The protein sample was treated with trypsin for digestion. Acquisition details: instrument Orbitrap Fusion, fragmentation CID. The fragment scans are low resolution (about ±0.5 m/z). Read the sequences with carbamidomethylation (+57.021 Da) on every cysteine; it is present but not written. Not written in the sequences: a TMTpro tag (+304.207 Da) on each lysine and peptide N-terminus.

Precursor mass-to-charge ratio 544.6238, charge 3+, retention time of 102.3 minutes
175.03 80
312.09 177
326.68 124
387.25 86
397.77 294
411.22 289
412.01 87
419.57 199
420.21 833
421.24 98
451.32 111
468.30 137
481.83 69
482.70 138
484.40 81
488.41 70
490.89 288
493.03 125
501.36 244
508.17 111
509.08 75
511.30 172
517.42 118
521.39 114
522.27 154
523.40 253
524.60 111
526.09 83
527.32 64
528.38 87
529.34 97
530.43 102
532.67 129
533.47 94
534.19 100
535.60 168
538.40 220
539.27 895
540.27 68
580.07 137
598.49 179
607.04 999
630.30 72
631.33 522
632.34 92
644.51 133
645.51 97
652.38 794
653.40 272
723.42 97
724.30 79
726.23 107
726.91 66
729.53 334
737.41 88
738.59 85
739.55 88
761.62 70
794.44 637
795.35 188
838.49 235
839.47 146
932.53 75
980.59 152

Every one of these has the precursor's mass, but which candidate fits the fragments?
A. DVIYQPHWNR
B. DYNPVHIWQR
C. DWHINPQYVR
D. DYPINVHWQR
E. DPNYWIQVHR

Choose E, DPNYWIQVHR. b and y ions with a match: 7 for A, 9 for B, 6 for C, 5 for D and 16 for E.

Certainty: 99%
Annotation:
| m/z | ion |
|---|---|
| 175.03 | y_1+ +R |
| 312.09 | y_2+ +H |
| 411.22 | y_3+ +V |
| 539.27 | y_4+ +Q |
| 652.38 | y_5+ +I |
| 326.68 | y_5++ |
| 838.49 | y_6+ +W |
| 501.36 | y_7++ +Y |
| 607.04 | y_9++ +PN |
| 420.21 | b_1+ +D |
| 517.42 | b_2+ +P |
| 631.33 | b_3+ +N |
| 794.44 | b_4+ +Y |
| 980.59 | b_5+ +W |
| 490.89 | b_5++ |
| 729.53 | b_9++ |
| 522.27 | y_4-NH3+ |
| 481.83 | b_5-H2O++ |
| 421.24 | b_1+ M+1 |
| 540.27 | y_4+ M+1 |
| 632.34 | b_3+ M+1 |
| 653.40 | y_5+ M+1 |
| 795.35 | b_4+ M+1 |
| 839.47 | y_6+ M+1 |